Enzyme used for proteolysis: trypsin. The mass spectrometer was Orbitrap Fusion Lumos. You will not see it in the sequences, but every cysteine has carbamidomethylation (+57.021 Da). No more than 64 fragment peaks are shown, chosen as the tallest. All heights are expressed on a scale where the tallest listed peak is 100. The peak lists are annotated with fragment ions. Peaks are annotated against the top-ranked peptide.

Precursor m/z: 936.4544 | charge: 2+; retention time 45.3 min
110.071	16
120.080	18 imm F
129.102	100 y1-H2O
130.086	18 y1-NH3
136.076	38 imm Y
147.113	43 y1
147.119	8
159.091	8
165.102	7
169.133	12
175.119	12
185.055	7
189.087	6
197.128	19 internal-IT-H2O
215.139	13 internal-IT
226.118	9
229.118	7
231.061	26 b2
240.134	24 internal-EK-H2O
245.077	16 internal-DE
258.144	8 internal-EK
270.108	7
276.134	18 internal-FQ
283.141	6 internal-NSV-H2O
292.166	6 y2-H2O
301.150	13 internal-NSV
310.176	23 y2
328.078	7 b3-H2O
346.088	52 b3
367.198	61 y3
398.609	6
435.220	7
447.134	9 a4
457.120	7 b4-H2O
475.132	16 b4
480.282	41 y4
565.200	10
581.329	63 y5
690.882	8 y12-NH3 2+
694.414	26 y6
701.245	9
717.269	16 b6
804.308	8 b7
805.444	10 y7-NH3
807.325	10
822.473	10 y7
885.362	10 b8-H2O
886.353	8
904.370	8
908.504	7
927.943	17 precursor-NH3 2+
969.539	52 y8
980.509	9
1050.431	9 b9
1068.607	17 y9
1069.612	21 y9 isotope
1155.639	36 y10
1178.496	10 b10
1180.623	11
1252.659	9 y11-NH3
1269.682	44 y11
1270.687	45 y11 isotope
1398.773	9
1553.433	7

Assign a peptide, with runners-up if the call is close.
  DDDEKNSVFQITLGYK - secure

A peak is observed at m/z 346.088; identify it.
The annotation at m/z 346.088 is b3, which stands for the first 3 residues (DDD), charge 1+.

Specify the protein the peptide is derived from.
Outer membrane protein beta-barrel domain-containing protein (CTI18_09685, A0A2G8I6R5), residues 182 to 197 (other genes whose proteins hold it: 5).